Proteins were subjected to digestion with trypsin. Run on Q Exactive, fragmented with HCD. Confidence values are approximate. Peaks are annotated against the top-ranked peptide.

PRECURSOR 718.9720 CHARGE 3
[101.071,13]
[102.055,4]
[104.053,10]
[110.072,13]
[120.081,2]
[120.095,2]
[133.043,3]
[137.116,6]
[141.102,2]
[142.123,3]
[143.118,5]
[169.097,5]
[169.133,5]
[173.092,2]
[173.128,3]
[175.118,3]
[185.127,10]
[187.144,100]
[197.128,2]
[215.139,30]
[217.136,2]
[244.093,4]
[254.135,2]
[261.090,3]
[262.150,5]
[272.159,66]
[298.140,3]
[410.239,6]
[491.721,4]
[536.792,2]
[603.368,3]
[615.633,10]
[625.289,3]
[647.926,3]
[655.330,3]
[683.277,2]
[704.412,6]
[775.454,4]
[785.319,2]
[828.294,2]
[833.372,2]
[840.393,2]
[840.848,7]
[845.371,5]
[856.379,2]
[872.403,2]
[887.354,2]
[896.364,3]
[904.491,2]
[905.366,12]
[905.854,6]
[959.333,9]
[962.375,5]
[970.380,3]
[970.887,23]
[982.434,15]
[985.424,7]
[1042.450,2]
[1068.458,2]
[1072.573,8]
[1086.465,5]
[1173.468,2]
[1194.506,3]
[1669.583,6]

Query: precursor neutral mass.
2153.894 Da, calculated as (m/z − 1.00728) × 3.

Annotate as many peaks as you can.
185.13 y1 +R[Label:13C(6)15N(4)] | 272.16 y2 +S | 625.29 y5 +THD | 845.37 y7 +GY | 982.43 y8 +H | 491.72 y8(2+) | 1194.51 y10 +PD | 840.85 y13(2+) +C[Carbamidomethyl]C[Carbamidomethyl]R[Label:13C(6)15N(4)] | 905.37 y14(2+) +E | 970.89 y15(2+) +M | 215.14 b2 +TL | 1173.47 b9 | 896.36 y14-18(2+) | 962.38 y15-17(2+) | 197.13 b2-18 | 187.14 a2 | 261.09 internal ME | 102.06 immonium E | 104.05 immonium M | 110.07 immonium H | 133.04 immonium C(cam)

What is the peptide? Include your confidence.
TLMEC[Carbamidomethyl]C[Carbamidomethyl]R[Label:13C(6)15N(4)]PDHGYTHDSR[Label:13C(6)15N(4)] (prob. 0.99)

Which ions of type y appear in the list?
y1, y2, y5, y7, y8, y10, y13, y14 and y15.

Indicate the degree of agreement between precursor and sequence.
We calculate m/z 718.9721, so the error is -0.1 ppm.

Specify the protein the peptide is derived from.
E3 ubiquitin-protein ligase TRIP12 (TRIP12, Q14669), residues 1878 to 1894.

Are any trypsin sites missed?
None were missed.